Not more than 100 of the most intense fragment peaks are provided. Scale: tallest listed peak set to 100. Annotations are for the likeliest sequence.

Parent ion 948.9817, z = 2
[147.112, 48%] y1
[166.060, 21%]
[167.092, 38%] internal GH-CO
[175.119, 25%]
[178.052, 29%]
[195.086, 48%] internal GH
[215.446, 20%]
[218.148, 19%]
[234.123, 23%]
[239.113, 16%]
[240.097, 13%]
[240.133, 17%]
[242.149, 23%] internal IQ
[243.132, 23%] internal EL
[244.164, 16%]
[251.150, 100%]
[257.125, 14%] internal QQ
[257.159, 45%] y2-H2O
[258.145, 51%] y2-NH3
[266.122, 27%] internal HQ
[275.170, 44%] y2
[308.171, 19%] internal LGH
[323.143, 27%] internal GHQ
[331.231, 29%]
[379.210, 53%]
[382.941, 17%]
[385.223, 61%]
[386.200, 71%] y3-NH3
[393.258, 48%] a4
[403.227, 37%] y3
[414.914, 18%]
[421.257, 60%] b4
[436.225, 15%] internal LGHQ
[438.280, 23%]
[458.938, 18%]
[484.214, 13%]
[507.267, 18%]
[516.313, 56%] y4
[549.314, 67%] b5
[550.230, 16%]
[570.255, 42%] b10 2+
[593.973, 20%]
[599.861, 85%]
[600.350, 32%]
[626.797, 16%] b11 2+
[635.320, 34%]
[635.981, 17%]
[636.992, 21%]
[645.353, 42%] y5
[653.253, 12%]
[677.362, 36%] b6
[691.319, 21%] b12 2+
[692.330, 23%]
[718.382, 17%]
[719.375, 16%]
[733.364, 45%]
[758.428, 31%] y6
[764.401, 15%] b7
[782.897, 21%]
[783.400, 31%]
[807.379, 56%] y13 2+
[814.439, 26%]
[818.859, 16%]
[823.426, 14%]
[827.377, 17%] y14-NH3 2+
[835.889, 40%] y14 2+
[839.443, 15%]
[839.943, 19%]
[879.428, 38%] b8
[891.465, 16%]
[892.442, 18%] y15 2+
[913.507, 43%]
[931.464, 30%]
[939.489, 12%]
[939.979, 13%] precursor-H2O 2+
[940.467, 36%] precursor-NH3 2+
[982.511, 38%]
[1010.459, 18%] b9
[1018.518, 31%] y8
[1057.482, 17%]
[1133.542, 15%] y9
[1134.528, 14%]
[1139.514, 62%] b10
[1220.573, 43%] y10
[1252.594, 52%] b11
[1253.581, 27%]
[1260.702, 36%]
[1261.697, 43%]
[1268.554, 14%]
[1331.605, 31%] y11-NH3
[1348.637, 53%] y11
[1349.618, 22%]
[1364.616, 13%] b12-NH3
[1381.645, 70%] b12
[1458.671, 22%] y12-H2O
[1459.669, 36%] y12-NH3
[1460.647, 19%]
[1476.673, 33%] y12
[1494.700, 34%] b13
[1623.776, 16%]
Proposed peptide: LLGHQQSDMELEIQQK (confident, 99%)
Modified residues: none
Elemental formula: C80H133N23O28S
Monoisotopic mass: 1895.9411 Da
Matched intensity: 55%
Observed mass: 1895.949 Da
Order not shown by the fragments: none

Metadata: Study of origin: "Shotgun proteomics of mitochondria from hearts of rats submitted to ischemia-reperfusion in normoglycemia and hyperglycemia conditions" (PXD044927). Sample source (organism): Rattus norvegicus. Study of how hyperglycemia affects heart sensitivity to ischemia-reperfusion. Isolated rat hearts were perfused ex vivo with normoglycemic or hyperglycemic Krebs-Henseleit buffer and submitted to ischemia-reperfusion, and cardiac mitochondria were analysed by label-free shotgun proteomics. Recorded for this sample: material: cardiac mitochondria; treatment: ex vivo ischemia-reperfusion; medium: hyperglycemic Krebs-Henseleit buffer. Proteins were digested with trypsin. Spectrometer: Q Exactive HF.